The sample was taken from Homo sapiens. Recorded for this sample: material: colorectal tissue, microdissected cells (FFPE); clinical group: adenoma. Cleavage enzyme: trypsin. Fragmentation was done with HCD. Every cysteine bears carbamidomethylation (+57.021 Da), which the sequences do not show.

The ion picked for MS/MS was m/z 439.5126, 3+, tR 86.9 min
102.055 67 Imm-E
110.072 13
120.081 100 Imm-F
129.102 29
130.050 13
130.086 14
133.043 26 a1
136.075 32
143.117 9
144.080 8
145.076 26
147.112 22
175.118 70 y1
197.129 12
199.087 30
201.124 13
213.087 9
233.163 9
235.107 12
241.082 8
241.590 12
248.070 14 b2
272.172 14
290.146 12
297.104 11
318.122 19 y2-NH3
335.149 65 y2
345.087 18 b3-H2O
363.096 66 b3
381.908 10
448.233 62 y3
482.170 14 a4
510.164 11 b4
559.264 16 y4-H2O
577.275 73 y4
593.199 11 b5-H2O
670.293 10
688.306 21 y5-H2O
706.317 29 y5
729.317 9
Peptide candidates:
1. CSDFTEEICR | 99%
Calculated monoisotopic mass: 1315.5173 Da
Precursor mass error: -1.0 ppm
Bonds covered: 8 of 9
Protein: Isocitrate dehydrogenase [NAD] subunit alpha, mitochondrial (IDH3A, P50213)
Taxon: Homo sapiens
Residues the ladder does not order: C1-S2